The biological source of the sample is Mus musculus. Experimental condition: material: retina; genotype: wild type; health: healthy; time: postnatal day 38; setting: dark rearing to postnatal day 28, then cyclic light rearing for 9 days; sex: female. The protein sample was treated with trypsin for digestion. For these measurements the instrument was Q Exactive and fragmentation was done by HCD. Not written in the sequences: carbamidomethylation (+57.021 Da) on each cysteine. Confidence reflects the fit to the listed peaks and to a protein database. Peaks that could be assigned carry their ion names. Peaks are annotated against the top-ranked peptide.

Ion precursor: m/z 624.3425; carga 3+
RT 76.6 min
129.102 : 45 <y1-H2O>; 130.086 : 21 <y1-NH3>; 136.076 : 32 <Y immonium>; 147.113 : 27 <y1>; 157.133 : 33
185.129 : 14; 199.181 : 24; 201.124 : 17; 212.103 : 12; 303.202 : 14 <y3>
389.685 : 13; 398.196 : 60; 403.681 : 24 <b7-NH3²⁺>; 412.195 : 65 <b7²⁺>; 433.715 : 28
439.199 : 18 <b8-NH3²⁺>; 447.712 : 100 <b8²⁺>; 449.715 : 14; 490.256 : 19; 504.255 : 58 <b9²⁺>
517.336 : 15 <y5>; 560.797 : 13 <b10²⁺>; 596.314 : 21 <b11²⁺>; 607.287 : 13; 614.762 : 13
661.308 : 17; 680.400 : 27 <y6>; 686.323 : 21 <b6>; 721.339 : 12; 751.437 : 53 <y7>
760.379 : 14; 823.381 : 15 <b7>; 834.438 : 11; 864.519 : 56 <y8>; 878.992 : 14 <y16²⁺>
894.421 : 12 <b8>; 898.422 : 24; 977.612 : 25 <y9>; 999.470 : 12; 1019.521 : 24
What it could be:
  NGQTREHALLAYTLGVK (prob. 0.99)
PTMs: none
Formula: C82H135N25O25
Monoisotopic mass: 1870.0061 Da
Precursor mass error: -0.2 ppm
Share of listed intensity explained: 64%
Bonds covered: 10 of 16
Neutral mass: 1870.006 Da
Order not shown by the fragments: G2-E6, T13-L14, G15-V16
Probably co-isolated: ALSDHHVYLEGTLLKPNMVTPGHACTQK [z=5] - b2 185.129, y5 607.287, b6 661.308, b7 760.379, y8 898.422, y9 999.470